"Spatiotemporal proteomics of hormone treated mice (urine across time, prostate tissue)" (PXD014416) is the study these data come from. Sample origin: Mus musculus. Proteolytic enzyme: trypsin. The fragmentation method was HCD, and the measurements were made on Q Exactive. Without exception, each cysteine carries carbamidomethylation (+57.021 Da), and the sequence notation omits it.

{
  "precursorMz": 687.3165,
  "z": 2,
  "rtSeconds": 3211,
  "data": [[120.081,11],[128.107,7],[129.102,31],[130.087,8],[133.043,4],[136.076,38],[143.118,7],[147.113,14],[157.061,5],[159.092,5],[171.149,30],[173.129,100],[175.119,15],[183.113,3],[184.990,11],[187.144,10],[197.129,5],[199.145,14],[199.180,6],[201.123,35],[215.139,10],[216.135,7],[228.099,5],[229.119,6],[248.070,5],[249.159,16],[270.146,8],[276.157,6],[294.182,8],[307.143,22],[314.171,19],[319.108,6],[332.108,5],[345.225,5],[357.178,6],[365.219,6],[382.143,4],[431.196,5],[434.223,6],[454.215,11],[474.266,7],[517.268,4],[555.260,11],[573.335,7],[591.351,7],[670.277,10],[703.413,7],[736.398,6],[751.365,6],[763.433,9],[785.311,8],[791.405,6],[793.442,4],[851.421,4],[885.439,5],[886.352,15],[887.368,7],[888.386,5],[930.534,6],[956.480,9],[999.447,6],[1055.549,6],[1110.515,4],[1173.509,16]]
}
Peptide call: SISSLTDDTFCK, high
Calculated monoisotopic mass: 1372.6180 Da; Precursor mass error: +0.3 ppm; Bond coverage: 7 of 11; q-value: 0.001; Protein's organism: Mus musculus; Termini: one end was not made by the enzyme; Order not shown by the fragments: S1-I2, L5-T6
Explained peaks:
120.081 → imm(F)
129.102 → y1-H2O
130.087 → y1-NH3
133.043 → imm(C(cam))
147.113 → y1
173.129 → a2
183.113 → b2-H2O
187.144 → internal LT-CO
197.129 → internal LT-H2O
201.123 → b2
215.139 → internal LT
270.146 → b3-H2O
307.143 → y2
332.108 → internal TDD
357.178 → b4-H2O
454.215 → y3
555.260 → y4
785.311 → y6
999.447 → y8
1173.509 → y10